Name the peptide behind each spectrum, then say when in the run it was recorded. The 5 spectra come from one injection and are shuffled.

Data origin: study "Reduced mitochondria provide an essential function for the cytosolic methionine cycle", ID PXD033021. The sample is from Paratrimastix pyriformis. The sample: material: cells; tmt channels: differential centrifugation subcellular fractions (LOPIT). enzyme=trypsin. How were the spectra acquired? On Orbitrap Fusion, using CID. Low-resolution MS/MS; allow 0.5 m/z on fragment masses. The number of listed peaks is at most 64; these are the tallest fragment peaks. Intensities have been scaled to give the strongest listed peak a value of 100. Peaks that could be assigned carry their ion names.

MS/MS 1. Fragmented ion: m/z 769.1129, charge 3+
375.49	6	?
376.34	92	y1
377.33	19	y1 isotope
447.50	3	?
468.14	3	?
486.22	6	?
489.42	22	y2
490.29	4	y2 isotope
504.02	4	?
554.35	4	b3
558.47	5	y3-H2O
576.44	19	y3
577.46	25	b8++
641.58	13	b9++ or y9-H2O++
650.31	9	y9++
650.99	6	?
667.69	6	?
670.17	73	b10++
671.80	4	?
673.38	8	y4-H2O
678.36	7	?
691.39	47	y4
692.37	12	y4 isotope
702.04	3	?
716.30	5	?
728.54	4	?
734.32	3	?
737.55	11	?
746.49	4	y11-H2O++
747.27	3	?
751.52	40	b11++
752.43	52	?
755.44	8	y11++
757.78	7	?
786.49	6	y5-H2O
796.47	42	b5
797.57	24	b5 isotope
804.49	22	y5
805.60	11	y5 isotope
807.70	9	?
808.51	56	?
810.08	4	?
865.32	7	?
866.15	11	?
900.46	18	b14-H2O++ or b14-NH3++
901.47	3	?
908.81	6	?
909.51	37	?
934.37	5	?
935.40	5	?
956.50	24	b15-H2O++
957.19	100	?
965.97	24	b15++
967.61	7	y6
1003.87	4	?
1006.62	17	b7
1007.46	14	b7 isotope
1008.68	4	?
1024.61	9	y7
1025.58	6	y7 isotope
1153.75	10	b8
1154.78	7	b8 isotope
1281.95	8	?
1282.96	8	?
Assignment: [TMT6plex]-PINLEPIFQGYIDSLK[TMT6plex], 99%
RT (min): 170.3

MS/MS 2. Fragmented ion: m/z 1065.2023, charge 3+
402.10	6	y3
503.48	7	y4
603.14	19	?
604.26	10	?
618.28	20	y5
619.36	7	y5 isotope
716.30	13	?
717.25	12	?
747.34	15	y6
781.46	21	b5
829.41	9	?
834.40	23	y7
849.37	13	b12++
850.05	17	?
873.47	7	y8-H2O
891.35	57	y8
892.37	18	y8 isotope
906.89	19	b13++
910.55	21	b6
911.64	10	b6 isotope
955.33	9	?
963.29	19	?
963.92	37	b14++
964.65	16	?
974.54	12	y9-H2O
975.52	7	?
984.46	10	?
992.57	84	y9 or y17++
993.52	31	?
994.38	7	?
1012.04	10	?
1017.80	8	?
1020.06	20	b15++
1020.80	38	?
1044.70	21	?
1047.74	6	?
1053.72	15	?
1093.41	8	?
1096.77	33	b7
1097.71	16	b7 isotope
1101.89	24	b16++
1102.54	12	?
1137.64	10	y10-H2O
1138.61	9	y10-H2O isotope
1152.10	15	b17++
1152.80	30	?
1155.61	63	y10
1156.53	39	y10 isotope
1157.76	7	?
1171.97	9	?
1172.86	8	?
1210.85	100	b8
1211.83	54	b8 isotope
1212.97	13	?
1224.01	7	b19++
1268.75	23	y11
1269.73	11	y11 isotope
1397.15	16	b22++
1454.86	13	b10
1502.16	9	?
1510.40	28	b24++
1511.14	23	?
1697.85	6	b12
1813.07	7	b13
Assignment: [TMT6plex]-PILDIEWNPFNEDLLYTGSEDTNIR, 98%
RT (min): 178.8

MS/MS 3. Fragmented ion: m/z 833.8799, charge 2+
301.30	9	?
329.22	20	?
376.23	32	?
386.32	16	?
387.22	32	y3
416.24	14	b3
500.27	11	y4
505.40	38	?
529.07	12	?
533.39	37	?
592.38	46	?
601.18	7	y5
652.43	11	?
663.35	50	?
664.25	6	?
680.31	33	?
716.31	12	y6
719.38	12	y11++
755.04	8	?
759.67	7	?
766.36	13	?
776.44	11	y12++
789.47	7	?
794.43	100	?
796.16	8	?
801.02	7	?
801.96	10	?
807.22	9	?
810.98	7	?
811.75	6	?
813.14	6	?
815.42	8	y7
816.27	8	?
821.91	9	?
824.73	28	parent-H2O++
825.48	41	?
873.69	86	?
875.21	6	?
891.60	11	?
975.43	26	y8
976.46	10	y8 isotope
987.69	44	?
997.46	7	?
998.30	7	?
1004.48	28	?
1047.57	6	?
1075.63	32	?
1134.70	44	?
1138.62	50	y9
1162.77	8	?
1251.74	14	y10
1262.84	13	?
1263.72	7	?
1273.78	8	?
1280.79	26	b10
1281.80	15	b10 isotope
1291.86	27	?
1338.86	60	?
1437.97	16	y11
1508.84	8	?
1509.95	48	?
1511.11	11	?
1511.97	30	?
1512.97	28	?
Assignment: DNWIYC[Carbamidomethyl]VDTLPDR, 99%
RT (min): 120.0

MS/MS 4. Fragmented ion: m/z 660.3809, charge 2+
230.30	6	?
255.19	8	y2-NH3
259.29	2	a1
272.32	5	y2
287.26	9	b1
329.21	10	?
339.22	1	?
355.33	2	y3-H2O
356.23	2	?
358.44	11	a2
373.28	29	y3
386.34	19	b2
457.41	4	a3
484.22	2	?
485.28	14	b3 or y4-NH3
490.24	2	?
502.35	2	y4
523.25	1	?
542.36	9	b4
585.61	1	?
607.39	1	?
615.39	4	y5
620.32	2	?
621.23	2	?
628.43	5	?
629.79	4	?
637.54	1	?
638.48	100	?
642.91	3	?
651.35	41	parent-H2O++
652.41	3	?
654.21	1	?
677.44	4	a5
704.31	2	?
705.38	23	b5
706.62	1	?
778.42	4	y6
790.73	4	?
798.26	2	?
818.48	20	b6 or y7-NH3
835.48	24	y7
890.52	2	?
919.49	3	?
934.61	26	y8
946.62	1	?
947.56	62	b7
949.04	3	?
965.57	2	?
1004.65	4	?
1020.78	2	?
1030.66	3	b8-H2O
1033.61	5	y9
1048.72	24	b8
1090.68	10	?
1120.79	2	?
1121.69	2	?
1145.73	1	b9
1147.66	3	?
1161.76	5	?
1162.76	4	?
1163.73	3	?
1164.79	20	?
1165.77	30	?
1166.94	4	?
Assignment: [TMT6plex]-GVVGYIETPR, 99%
RT (min): 86.1

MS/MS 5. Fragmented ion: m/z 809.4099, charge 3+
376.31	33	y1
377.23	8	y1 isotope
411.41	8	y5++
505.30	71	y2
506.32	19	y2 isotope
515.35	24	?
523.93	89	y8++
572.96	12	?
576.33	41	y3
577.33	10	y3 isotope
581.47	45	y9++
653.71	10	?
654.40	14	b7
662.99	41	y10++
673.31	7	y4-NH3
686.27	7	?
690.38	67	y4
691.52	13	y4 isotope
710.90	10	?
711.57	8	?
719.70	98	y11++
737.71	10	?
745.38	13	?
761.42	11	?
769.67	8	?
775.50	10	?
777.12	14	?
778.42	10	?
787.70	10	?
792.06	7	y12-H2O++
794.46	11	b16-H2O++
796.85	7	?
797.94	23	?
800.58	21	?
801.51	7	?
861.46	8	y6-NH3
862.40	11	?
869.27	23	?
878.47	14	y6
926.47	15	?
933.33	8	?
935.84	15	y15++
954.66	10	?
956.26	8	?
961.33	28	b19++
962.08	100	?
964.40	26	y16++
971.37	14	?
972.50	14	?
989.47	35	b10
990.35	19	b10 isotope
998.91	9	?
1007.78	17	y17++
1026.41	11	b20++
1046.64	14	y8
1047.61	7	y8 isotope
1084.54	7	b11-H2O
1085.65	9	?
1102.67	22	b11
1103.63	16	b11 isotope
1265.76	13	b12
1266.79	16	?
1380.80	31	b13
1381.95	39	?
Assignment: VVTISGPDGYIYDPAGMNAEK[TMT6plex], 99%
RT (min): 115.7